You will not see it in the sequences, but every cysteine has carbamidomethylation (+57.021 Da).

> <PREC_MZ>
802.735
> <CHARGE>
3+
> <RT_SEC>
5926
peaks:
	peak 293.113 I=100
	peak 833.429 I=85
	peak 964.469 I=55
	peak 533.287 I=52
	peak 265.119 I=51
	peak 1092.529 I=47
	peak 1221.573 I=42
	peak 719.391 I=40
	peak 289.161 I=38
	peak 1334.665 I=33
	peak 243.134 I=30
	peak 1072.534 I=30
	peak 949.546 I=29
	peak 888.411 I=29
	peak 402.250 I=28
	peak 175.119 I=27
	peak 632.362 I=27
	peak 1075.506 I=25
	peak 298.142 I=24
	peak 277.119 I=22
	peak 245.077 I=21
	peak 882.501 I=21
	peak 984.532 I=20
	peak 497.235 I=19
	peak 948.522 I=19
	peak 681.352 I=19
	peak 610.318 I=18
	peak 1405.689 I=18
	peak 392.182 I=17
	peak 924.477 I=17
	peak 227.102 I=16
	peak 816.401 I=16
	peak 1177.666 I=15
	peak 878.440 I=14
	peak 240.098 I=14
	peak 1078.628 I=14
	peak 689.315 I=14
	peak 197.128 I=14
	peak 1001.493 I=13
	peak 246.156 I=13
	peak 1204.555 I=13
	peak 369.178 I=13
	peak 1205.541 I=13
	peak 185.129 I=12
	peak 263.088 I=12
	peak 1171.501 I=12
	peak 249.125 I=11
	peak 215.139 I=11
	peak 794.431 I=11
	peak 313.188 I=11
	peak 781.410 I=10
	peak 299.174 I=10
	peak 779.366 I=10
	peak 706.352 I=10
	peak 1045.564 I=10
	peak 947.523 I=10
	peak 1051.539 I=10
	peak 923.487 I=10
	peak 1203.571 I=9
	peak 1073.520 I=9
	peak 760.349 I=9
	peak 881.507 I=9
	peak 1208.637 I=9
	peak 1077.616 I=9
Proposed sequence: YEVPEAAQLALEQMNSVMLGGR
Confidence in the match: 99%
Modifications: none
Elemental formula: C103H168N28O34S2
Precursor neutral mass: 2405.183 Da
Order not shown by the fragments: Y1-E2, P4-A6
Peak identities:
ion	m/z
y1	175.119
internal LA	185.129
internal VP	197.128
internal LE-CO	215.139
internal PE	227.102
internal LE	243.134
a2	265.119
y3	289.161
b2	293.113
internal PEA	298.142
internal AQL	313.188
internal PEAA	369.178
b3	392.182
y4	402.250
internal PEAAQ	497.235
y5	533.287
internal PEAAQL	610.318
y6	632.362
b6	689.315
y7	719.391
b7	760.349
y8-NH3	816.401
y8	833.429
b8	888.411
y9	964.469
b9	1001.493
b10	1072.534
y10-NH3	1075.506
y10	1092.529
y11-H2O	1203.571
y11-NH3	1204.555
y11	1221.573
y12	1334.665
y13	1405.689

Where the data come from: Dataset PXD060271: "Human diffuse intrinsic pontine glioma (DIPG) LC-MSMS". The sample was sourced from Homo sapiens. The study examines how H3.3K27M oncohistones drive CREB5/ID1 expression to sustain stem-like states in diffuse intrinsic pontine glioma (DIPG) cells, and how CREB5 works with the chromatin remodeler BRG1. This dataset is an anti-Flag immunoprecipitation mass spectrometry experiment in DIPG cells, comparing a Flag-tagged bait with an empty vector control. Conditions of this sample: material: cells; extract: anti-Flag immunoprecipitation. Proteolysis: trypsin. The fragmentation method was HCD, and the measurements were made on Q Exactive HF.